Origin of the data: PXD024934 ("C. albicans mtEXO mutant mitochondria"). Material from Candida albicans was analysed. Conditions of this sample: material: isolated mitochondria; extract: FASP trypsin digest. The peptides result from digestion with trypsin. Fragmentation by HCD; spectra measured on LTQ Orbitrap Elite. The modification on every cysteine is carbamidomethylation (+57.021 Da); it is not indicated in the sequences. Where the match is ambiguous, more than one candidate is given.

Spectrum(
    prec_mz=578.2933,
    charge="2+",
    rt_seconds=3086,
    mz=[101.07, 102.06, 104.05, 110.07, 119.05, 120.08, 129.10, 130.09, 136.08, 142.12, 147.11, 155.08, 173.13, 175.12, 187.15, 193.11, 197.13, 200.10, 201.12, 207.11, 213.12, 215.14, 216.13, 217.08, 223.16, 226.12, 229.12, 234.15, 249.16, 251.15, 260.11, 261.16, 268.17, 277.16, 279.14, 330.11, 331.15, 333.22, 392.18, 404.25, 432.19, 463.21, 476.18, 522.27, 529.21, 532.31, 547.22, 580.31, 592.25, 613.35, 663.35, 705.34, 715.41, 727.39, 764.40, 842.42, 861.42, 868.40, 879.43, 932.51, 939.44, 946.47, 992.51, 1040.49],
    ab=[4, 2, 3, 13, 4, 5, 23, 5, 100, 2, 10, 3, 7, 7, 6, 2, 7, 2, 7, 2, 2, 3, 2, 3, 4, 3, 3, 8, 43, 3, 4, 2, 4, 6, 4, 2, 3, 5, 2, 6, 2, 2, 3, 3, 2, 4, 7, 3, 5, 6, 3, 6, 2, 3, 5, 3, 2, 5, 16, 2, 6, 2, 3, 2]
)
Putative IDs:
1. YLDTMQAVSK (0.99)
Modifications: none
Error: +6.8 ppm
Explained intensity: 65%
Backbone bonds with an ion: 9 of 9
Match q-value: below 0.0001
Species: Candida albicans
Order not fixed by the main ion series: none
Explained peaks: 101.07 imm(Q) | 104.05 imm(M) | 129.10 y(1)-H2O | 130.09 y(1)-NH3 | 136.08 imm(Y) | 147.11 y(1) | 200.10 int. QA | 201.12 int. LD-CO | 216.13 y(2)-H2O | 217.08 int. DT | 229.12 int. LD | 234.15 y(2) | 249.16 a(2) | 260.11 int. MQ | 277.16 b(2) | 331.15 int. MQA | 333.22 y(3) | 392.18 b(3) | 404.25 y(4) | 432.19 int. TMQA | 476.18 int. DTMQ | 532.31 y(5) | 663.35 y(6) | 764.40 y(7) | 861.42 y(8)-H2O | 879.43 y(8) | 992.51 y(9)
Further peaks fit a co-eluting peptide: LTAYLEQCR (2+, m/z 577.29): 175.12 y(1) | 215.14 b(2) | 463.21 y(3) | 592.25 y(4) | 705.34 y(5) | 868.40 y(6) | 939.44 y(7) | 1040.49 y(8)